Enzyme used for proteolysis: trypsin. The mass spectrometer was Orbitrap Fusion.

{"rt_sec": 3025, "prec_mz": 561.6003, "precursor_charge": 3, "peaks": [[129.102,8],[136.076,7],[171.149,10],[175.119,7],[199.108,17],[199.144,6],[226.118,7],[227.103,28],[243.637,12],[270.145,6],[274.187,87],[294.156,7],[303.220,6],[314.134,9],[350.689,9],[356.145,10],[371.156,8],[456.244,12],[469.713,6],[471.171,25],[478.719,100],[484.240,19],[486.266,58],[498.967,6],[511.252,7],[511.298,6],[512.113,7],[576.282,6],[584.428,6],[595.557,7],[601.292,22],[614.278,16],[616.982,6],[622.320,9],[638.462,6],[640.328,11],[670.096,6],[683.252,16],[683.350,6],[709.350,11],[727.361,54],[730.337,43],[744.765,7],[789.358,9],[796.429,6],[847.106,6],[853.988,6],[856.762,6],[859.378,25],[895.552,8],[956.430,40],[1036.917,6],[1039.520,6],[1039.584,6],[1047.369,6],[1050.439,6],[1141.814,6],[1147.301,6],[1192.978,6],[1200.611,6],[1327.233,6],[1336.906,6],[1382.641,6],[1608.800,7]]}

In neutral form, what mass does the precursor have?
M = (m/z − 1.00728) × 3 = 1681.779 Da.

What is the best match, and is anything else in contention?
DKPTDGLPEEDPDVR
Est. probability: 99%

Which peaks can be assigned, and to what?
- 175.12: y(1)
- 199.11: internal PT
- 226.12: b(2)-H2O
- 227.10: b(2)-NH3
- 243.64: y(4)++
- 274.19: y(2)
- 314.13: internal PTD
- 356.15: internal PEE
- 371.16: internal PTDG
- 469.71: y(8)-H2O++
- 471.17: internal PEED
- 478.72: y(8)++
- 484.24: internal PTDGL
- 486.27: y(4)
- 601.29: y(5)
- 614.28: b(6)
- 683.25: internal PEEDPD
- 709.35: b(7)-H2O
- 727.36: b(7)
- 730.34: y(6)
- 859.38: y(7)
- 956.43: y(8)